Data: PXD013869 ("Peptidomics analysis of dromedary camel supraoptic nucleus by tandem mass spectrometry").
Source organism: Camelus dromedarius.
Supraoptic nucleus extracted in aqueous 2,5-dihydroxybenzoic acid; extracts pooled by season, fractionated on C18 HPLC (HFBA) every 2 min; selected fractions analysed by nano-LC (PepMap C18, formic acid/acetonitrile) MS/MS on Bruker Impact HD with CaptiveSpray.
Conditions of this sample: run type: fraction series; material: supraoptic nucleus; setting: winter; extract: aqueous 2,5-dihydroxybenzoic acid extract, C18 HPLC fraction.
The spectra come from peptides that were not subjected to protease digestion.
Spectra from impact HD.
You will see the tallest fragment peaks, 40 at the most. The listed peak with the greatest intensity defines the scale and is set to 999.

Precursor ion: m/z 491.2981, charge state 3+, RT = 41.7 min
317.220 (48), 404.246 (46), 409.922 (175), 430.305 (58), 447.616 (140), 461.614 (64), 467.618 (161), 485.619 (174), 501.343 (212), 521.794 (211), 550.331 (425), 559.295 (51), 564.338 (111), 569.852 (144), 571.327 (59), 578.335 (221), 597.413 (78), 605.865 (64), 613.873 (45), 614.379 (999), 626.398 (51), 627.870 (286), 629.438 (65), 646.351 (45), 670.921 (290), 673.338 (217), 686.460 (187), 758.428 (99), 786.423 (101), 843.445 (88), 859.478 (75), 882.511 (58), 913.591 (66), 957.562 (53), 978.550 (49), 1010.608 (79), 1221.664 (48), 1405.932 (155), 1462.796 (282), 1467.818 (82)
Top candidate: MLKGENLGKAIVKA, 0.99
Molecular formula: C65H118N18O18S
Theoretical neutral mass: 1470.8592 Da
Precursor mass error: +9.0 ppm
Matched intensity: 71%
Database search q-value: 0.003
Neutral mass: 1470.872 Da
Peaks accounted for:
317.220,y3
430.305,y4
501.343,y5
629.438,y6
686.460,y7
913.591,y9
550.331,y11++
614.379,y12++
409.922,y12+++
670.921,y13++
447.616,y13+++
559.295,b5
673.338,b6
786.423,b7
843.445,b8
521.794,b10++
578.335,b11++
627.870,b12++
605.865,y12-NH3++
758.428,a7
485.619,precursor-NH3+++